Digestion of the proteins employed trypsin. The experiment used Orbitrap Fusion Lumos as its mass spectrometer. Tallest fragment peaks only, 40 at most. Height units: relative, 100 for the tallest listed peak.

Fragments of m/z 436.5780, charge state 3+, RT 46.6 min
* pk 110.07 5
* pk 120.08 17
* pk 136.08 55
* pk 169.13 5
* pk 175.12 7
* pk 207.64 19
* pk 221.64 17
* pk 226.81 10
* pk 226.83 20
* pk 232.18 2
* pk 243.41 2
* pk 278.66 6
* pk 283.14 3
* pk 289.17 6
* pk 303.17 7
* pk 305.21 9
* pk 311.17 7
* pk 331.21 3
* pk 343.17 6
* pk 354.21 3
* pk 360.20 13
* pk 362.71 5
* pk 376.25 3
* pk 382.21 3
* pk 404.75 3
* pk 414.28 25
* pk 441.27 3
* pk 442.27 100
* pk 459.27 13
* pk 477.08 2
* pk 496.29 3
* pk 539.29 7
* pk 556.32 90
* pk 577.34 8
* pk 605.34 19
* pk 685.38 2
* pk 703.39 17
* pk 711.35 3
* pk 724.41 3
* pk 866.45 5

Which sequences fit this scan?
1) [+304.2071]-HYFPVNAR [0.99]

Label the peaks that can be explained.
immonium H 110.07 | immonium F 120.08 | immonium Y 136.08 | y(1) 175.12 | b(1)^2+ 221.64 | y(5)^2+ 278.66 | b(2)^2+ 303.17 | whole tag 305.21 | PVN internal 311.17 | y(3)-NH3 343.17 | y(3) 360.20 | PVNA internal 382.21 | a(1) 414.28 | b(1) 442.27 | y(4) 459.27 | y(5)-NH3 539.29 | y(5) 556.32 | a(2) 577.34 | b(2) 605.34 | y(6) 703.39 | a(3) 724.41 | y(7) 866.45

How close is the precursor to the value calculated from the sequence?
Calculation gives m/z 436.5775, hence an error of +1.1 ppm.

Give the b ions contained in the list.
b1 and b2.

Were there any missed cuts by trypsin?
The peptide contains none.